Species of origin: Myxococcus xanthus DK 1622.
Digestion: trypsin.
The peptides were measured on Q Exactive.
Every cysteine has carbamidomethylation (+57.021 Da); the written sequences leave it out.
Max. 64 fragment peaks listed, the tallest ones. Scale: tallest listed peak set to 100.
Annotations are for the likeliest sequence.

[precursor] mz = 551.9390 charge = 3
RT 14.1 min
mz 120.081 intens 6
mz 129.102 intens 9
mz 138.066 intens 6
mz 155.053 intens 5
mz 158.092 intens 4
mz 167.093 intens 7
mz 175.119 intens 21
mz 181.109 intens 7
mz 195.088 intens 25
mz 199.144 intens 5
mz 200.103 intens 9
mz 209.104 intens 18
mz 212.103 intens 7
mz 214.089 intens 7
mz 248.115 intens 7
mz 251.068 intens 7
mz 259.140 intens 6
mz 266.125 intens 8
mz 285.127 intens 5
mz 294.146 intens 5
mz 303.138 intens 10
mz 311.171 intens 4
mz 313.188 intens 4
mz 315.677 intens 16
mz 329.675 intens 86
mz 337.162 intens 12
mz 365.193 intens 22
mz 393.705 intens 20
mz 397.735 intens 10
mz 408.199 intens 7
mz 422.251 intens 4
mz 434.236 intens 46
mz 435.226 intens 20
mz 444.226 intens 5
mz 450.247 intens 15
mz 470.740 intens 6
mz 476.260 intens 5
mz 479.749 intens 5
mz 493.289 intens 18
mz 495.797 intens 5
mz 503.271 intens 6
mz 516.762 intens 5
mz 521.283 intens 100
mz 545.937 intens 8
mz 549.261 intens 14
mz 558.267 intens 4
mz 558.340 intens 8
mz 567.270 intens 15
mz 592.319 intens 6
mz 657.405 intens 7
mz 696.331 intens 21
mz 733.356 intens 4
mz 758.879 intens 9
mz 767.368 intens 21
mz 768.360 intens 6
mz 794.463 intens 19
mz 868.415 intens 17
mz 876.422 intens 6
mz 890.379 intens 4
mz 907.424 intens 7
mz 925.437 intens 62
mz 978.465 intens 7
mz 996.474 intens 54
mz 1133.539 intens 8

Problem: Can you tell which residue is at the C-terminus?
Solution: It is arginine (R).

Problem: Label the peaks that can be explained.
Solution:
521.283,b_6
329.675,b_7(2+)
925.437,y_9
996.474,y_10
434.236,y_4
195.088,b_2
365.193,b_8(2+)
175.119,y_1
696.331,y_6
767.368,y_7
435.226,b_10-18(2+)
393.705,b_9(2+)
209.104,int(AH)
493.289,a_6
868.415,y_8
450.247,b_5
567.270,y_11(2+)
549.261,y_5
337.162,b_4
200.103,int(GAA)
758.879,y_16(2+)
266.125,b_3
1133.539,y_11
545.937,precursor-18(3+)
978.465,y_10-18
181.109,int(AH-28)
907.424,y_9-18
248.115,b_3-18
167.093,a_2
470.740,b_11-18(2+)
503.271,b_6-18
120.081,imm F
259.140,y_2-17
479.749,b_11(2+)
444.226,b_10(2+)
558.267,y_11-18(2+)
158.092,y_1-17
313.188,int(GAAL)
422.251,a_5

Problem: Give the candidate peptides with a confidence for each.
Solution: HGAALAHAGTAFDSATR
Conf.: 99%

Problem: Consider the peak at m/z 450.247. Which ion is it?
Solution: The ion at m/z 450.247 is b_5, corresponding to the first 5 residues (HGAAL), charge 1+.

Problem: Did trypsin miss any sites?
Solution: It has none.

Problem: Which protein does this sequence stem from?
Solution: N-acetylmuramoyl-L-alanine amidase (MXAN_2814, Q1D8J2), residues 579 to 595.